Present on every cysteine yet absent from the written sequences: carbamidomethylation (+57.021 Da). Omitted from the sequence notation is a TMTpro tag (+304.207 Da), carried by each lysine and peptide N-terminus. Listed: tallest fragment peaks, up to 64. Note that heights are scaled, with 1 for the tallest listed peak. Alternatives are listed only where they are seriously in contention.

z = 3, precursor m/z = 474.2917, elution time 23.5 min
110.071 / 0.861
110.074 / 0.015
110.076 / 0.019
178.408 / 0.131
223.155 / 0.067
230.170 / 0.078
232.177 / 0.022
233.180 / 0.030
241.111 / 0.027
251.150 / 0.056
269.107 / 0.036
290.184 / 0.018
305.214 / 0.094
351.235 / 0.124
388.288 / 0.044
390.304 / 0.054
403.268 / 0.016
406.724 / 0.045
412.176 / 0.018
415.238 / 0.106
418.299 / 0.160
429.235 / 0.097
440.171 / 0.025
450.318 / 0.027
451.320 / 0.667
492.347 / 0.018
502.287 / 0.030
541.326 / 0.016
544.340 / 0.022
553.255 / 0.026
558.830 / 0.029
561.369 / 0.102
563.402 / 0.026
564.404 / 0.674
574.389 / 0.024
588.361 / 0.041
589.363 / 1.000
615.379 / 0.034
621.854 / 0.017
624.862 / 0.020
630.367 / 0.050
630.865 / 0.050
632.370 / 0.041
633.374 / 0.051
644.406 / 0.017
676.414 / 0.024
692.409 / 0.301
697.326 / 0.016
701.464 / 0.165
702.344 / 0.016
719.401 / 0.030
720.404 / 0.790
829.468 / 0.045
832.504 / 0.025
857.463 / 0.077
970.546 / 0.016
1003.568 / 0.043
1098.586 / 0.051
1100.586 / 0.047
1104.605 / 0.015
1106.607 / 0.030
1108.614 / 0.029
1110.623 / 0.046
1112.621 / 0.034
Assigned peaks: 451.320 y1, 564.404 y2, 701.464 y3, 351.235 y3++, 832.504 y4, 1003.568 y6, 502.287 y6++, 418.299 b1, 589.363 b3, 720.404 b4, 857.463 b5, 429.235 b5++, 970.546 b6, 390.304 a1, 561.369 a3, 692.409 a4, 829.468 a5, 223.155 internal HL-CO, 241.111 internal MH-CO, 251.150 internal HL, 269.107 internal MH, 440.171 internal GNMH, 110.071 Imm-H, 305.214 cleaved tag
First choice: IGNMHLK
Estimated probability: 95%
Other possibilities: -
Modified residues: only the fixed ones
Elemental formula: C51[13C]14H111N13[15N]4O15S
Calculated mass: 1419.8517 Da
Intensity explained: 80%
Bonds covered: 5 of 6
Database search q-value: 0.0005
Species: Homo sapiens
Observed mass: 1419.853 Da
Specificity: one end was not made by the enzyme
Stretches of unproven order: G2-N3

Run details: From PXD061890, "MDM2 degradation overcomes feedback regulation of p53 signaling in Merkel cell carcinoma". The biological material was derived from Homo sapiens. Protein cleavage by trypsin. For these measurements the instrument was Orbitrap Fusion Lumos and fragmentation was done by HCD.